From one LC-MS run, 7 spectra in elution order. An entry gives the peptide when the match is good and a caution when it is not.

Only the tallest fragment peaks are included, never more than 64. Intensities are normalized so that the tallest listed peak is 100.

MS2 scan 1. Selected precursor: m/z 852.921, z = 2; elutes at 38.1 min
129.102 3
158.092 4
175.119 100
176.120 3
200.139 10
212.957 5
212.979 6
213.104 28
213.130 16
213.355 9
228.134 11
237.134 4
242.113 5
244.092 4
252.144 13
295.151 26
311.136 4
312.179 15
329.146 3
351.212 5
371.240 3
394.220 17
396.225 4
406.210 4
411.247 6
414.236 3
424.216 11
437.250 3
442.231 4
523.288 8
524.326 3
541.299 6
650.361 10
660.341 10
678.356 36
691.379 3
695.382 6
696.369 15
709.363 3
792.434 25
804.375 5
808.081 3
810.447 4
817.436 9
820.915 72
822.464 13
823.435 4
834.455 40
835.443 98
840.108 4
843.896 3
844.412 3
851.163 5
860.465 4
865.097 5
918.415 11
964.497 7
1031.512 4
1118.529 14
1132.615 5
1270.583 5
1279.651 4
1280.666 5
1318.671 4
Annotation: 175.119 -> y1, 295.151 -> y2-NH3, 312.179 -> y2, 1118.529 -> y11, 918.415 -> y9, 228.134 -> b2, 200.139 -> a2, 804.375 -> y8, 1031.512 -> y10, 158.092 -> y1-NH3, 1318.671 -> y13, 414.236 -> VSIN internal, 176.120 -> y1 iso1
Candidate: NISATVSINGSGFSGHR isolated at M+1 [60%] or N(deam)ISATVSINGSGFSGHR [25%]

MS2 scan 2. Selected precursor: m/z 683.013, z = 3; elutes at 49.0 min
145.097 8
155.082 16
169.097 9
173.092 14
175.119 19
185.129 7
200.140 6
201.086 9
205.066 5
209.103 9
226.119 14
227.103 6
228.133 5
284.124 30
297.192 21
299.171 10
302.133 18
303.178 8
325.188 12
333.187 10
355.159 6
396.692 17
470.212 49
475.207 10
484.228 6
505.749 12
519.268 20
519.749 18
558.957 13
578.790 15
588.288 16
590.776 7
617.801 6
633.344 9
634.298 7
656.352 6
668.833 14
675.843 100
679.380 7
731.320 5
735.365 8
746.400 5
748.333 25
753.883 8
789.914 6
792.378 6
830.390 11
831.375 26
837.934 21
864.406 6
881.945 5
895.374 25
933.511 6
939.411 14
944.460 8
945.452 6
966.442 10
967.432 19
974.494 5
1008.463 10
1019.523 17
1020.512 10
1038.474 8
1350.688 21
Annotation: -
Candidate: no confident match

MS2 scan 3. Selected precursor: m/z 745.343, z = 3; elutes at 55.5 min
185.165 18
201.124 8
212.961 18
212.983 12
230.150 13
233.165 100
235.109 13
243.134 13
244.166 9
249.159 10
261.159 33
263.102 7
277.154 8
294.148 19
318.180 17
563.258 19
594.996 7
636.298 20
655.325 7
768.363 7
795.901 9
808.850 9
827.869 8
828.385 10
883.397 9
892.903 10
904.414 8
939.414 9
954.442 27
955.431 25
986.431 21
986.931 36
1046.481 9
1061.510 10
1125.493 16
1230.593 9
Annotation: -
Candidate: not identified

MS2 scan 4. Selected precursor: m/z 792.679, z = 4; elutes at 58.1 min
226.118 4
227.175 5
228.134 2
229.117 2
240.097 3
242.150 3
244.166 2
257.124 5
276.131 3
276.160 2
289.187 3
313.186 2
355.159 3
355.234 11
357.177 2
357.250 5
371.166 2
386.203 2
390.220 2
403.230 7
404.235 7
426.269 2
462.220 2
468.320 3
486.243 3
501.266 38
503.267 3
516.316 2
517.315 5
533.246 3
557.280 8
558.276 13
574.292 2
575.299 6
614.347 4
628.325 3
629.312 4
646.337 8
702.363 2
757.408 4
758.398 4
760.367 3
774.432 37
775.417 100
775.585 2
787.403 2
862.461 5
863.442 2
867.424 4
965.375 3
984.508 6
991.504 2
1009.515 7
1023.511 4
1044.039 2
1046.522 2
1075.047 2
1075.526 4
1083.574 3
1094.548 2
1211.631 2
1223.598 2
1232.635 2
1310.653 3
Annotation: 501.266 -> y4, 355.234 -> b3, 984.508 -> y8, 257.124 -> QQ internal, 227.175 -> b2, 226.118 -> PQ internal, 614.347 -> y5, 242.150 -> LQ internal, 1083.574 -> y9, 355.159 -> PQE internal, 468.320 -> b4, 1211.631 -> y10, 228.134 -> VQ internal, 426.269 -> LQIA internal, 386.203 -> y3-H2O, 371.166 -> NQQ internal, 276.160 -> y2, 313.186 -> QIA internal
Candidate: LLQIAGISPHGNALGASVQQQVNQQIPQEK isolated at M+1 [65%] or LLQIAGISPHGNALGASVQ(deam)QQVNQQIPQEK [10%] or LLQIAGISPHGN(deam)ALGASVQQQVNQQIPQEK [10%] or LLQIAGISPHGNALGASVQQ(deam)QVNQQIPQEK [5%]
Protein: ATP-dependent clpX-like chaperone, mitochondrial (CLPX, F1N155)

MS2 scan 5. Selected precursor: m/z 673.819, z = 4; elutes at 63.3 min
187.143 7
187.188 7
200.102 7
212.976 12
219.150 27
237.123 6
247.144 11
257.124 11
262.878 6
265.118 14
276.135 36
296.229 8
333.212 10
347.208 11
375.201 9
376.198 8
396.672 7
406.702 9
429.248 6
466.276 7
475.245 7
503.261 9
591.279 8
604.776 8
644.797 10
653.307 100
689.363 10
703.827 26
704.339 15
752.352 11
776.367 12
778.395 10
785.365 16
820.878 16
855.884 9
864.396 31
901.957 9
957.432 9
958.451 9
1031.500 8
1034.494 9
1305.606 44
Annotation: 653.307 -> y11++, 1305.606 -> y11, 276.135 -> b3, 864.396 -> y15++, 219.150 -> FV-CO internal, 703.827 -> y12++, 785.365 -> y13++, 820.878 -> y14++, 265.118 -> YT internal, 776.367 -> y13-H2O++, 257.124 -> GAQ internal, 347.208 -> a4, 247.144 -> FV internal, 333.212 -> y3, 778.395 -> b8, 644.797 -> y11-NH3++, 375.201 -> b4, 855.884 -> y15-NH3++, 503.261 -> b6, 957.432 -> y16++, 1034.494 -> y9, 604.776 -> y10++, 200.102 -> AQ internal, 237.123 -> YT-CO internal
Candidate: AGFVGAQFWSAYTPC(pam)DTQNKDSVK isolated at M+1 [99%]
Mods: propionamide on C15
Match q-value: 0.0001
Protein: Dipeptidase 1 (DPEP1, Q3SZM7)

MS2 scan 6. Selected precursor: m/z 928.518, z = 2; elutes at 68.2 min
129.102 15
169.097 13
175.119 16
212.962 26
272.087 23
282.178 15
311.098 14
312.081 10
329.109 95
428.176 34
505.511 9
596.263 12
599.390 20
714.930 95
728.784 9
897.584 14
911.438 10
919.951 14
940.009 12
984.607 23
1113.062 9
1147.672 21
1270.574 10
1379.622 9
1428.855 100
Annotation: 1428.855 -> y13, 329.109 -> b3, 714.930 -> y13++, 428.176 -> b4, 272.087 -> b2, 984.607 -> y9, 1147.672 -> y10, 599.390 -> y5, 175.119 -> y1, 282.178 -> PAL internal, 311.098 -> b3-H2O, 897.584 -> y8, 169.097 -> PA internal, 596.263 -> b6, 312.081 -> b3-NH3
Candidate: (fo)-NEGVPALYSGLKPTLIR [85%] or none of these [15%]
Mods: formylation on the N-terminus
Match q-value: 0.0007
Protein: Mitochondrial ornithine transporter 1 (SLC25A15, Q2KHW4)

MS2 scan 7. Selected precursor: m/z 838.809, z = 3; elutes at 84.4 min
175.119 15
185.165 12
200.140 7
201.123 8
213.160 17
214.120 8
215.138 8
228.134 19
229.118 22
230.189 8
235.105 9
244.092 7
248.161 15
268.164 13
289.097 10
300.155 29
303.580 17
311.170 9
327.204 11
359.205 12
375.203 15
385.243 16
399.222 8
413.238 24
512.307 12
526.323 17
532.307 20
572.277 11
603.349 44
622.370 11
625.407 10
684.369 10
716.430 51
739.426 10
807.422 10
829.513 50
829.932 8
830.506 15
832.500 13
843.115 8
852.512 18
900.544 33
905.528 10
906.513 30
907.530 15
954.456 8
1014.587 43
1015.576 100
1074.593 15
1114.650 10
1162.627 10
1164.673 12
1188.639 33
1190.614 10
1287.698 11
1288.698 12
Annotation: 716.430 -> y7, 829.513 -> y8, 603.349 -> y6, 900.544 -> y9, 1188.639 -> y11, 300.155 -> b3, 413.238 -> b4, 229.118 -> b2, 532.307 -> y5, 228.134 -> NI internal, 852.512 -> b8, 213.160 -> LV internal, 526.323 -> b5, 385.243 -> a4, 1074.593 -> y10, 248.161 -> y2, 375.203 -> NIF internal, 1288.698 -> y12 iso1, 185.165 -> LV-CO internal, 1287.698 -> y12, 327.204 -> LVN internal, 289.097 -> NC(pam) internal, 739.426 -> b7, 201.123 -> a2, 215.138 -> IT internal, 214.120 -> VN internal, 200.140 -> NI-CO internal
Candidate: VEAILVNIFGGIVNC(pam)AIIANGITK isolated at M+1 [99%]
Mods: propionamide on C15
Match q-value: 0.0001

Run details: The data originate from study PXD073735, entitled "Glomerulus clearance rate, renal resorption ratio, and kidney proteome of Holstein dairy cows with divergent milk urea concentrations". Origin (species): Bos taurus. Sample conditions: strain: German Holstein; material: kidney cortex and medulla; medium: total mixed ration, 15% crude protein. The proteins had been digested by trypsin. Recorded on Q Exactive HF.